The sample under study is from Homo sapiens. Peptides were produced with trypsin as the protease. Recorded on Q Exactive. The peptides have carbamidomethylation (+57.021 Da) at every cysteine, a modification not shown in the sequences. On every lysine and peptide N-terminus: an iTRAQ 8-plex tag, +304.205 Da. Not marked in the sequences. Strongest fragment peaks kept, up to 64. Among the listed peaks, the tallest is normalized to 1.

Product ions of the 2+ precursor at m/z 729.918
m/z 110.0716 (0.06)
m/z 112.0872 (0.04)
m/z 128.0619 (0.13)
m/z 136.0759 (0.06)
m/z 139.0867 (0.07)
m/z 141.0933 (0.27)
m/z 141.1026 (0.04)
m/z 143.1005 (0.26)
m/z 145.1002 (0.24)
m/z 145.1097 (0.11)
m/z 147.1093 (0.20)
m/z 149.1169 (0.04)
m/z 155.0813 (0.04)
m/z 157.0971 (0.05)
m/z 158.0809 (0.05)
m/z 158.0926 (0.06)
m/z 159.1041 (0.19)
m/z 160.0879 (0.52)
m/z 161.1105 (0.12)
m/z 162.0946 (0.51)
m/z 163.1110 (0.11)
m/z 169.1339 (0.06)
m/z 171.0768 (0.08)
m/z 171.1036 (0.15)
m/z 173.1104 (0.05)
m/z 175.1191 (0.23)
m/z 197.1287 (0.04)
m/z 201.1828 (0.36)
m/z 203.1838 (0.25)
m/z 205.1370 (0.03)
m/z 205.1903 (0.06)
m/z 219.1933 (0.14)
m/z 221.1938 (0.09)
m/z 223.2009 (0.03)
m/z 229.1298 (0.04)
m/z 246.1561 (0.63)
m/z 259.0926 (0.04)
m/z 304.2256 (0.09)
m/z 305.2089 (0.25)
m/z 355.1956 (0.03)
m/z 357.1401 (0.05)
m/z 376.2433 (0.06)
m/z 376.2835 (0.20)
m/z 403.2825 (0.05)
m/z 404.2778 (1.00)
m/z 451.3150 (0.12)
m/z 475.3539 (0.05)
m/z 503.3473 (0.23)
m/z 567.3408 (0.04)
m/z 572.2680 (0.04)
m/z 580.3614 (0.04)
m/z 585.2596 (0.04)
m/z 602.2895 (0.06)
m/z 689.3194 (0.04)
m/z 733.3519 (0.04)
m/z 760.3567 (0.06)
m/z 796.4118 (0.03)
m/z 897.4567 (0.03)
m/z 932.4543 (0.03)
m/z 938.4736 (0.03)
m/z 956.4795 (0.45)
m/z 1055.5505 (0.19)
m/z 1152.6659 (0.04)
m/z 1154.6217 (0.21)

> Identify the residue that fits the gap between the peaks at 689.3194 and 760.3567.
It works out to 71.0373, which fits alanine (A) (residue mass 71.0371).

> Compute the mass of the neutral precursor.
It is 1457.821 Da, since (m/z − 1.00728) × 2 gives that value.

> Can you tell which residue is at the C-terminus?
Residue: arginine (R).

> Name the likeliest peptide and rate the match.
VVPVASPSGDAR
Estimated probability: 90%

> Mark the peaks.
404.28 b1, 246.16 y2, 956.48 y10, 175.12 y1, 503.35 b2, 376.28 a1, 1055.55 y11, 158.09 y1-NH3, 602.29 y6, 760.36 y8, 475.35 a2, 357.14 internal PSGD, 229.13 y2-NH3, 112.09 imm R-NH3, 585.26 y6-NH3, 689.32 y7, 938.47 y10-H2O, 355.20 internal PVAS

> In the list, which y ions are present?
y1, y2, y6, y7, y8, y10 and y11.

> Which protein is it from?
Filamin-A (FLNA, P21333), residues 2322 to 2333.

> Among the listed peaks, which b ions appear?
b1 and b2.